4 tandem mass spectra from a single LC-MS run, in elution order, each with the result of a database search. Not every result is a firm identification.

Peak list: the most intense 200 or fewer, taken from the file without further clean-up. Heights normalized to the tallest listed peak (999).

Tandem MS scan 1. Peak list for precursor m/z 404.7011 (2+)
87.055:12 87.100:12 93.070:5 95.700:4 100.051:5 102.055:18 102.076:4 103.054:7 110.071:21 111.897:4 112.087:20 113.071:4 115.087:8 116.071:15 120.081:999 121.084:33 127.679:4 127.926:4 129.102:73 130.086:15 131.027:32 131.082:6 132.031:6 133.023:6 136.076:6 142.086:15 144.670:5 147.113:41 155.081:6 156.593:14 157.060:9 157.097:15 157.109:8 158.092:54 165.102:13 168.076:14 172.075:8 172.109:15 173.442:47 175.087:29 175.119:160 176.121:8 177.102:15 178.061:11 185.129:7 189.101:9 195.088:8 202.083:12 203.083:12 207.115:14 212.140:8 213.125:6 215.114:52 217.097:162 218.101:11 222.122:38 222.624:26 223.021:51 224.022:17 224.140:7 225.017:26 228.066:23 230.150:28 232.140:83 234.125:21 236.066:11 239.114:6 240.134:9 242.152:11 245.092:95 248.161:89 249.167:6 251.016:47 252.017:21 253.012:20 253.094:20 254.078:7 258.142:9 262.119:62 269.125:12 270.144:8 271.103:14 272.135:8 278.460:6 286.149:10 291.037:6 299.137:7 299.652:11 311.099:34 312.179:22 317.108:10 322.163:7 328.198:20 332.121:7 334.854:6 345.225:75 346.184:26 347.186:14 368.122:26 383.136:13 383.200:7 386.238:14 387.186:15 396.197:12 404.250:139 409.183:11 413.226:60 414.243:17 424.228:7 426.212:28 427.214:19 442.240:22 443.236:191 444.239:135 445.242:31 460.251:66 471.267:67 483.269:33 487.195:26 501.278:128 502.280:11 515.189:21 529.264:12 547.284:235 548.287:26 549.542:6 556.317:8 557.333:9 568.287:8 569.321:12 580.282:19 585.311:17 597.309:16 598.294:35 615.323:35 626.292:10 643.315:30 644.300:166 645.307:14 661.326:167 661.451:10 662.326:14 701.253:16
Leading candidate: FNSS(fo)IGR, 90%
Chemical formula: C34H53N11O12; Monoisotopic mass: 807.3875 Da
Peak assignments:
- 175.119: y1 +R
- 232.140: y2 +G
- 345.225: y3 +I
- 460.251: y4 +S(fo)
- 547.284: y5 +S
- 661.326: y6 +N
- 262.119: b2 +FN
- 157.109: y1-H2O
- 158.092: y1-NH3
- 215.114: y2-NH3
- 328.198: y3-NH3
- 442.240: y4-H2O
- 643.315: y6-H2O
- 644.300: y6-NH3
- 322.163: y6-H2O 2+
- 245.092: b2-NH3
- 332.121: b3-NH3
- 234.125: a2
- 202.083: int(NS)
- 317.108: int(NSS(fo))
- 87.055: immonium N
- 112.087: immonium R-NH3
- 120.081: immonium F
- 121.084: immonium F iso1
- 176.121: y1 iso1
- 548.287: y5 iso1
- 645.307: y6-NH3 iso1
- 662.326: y6 iso1

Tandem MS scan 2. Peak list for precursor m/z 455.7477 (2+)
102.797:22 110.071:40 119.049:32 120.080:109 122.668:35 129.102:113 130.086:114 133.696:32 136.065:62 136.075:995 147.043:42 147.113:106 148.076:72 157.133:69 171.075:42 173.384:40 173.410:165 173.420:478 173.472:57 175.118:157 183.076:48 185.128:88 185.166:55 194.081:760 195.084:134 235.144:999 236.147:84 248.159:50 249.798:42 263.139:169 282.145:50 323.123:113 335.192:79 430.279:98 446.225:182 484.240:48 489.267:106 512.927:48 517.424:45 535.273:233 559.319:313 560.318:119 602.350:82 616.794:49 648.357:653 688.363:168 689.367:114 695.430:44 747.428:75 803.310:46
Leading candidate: YVIAT(fo)STK, 85%
Chemical formula: C41H67N9O14; Monoisotopic mass: 909.4807 Da
Peak assignments:
- 147.113: y1 +K
- 248.159: y2 +T
- 335.192: y3 +S
- 535.273: y5 +AT(fo)
- 648.357: y6 +I
- 747.428: y7 +V
- 263.139: b2 +YV
- 129.102: y1-H2O
- 130.086: y1-NH3
- 446.225: y4-H2O
- 235.144: a2
- 157.133: int(IA-CO)
- 185.128: int(IA)
- 136.075: immonium Y
- 236.147: a2 iso1

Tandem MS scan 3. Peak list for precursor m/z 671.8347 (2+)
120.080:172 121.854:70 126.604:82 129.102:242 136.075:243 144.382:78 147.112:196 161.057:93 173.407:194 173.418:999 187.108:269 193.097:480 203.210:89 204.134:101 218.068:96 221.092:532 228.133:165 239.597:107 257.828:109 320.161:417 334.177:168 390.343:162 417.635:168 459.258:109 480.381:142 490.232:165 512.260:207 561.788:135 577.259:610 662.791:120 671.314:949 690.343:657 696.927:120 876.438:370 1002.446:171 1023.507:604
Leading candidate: GYVFK(cm)ISGGNDK, 75%
Peak assignments:
- 147.112: y1 +K
- 490.232: y5
- 577.259: y6 +S
- 690.343: y7 +I
- 876.438: y8 +K(cm)
- 1023.507: y9 +F
- 512.260: y9 2+
- 561.788: y10 2+ +V
- 221.092: b2 +GY
- 320.161: b3 +V
- 129.102: y1-H2O
- 193.097: a2
- 334.177: int(FK(cm))
- 120.080: immonium F
- 136.075: immonium Y

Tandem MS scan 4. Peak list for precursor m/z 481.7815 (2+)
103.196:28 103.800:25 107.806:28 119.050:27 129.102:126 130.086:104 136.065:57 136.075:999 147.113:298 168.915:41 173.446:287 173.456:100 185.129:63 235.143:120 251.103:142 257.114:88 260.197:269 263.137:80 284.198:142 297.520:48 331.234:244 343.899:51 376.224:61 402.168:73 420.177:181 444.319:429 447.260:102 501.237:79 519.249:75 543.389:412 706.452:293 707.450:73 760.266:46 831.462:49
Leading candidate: (fo)-LDYVLALK, 85%
Chemical formula: C46H75N9O13; Monoisotopic mass: 961.5484 Da
Peak assignments:
- 147.113: y1 +K
- 260.197: y2 +L
- 331.234: y3 +A
- 444.319: y4 +L
- 543.389: y5 +V
- 706.452: y6 +Y
- 257.114: b2 +(fo)-LD
- 420.177: b3 +Y
- 519.249: b4 +V
- 129.102: y1-H2O
- 130.086: y1-NH3
- 402.168: b3-H2O
- 501.237: b4-H2O
- 185.129: int(LA)
- 284.198: int(VLA)
- 376.224: int(YVL)
- 447.260: int(YVLA)
- 136.075: immonium Y
- 707.450: y6 iso1

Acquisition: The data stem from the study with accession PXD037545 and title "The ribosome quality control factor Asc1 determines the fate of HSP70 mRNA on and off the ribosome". Taxonomy: Saccharomyces cerevisiae. Asc1-3xFLAG yeast in YPD at 25°C, heat shocked 1 h at 42°C; glass-bead lysis; anti-FLAG M2 bead IP; in-gel trypsin digest; C18 nanoLC with 2-35% acetonitrile gradient; Orbitrap Fusion MS/MS. Enzymatic digestion was performed using trypsin. The data come from Orbitrap Fusion.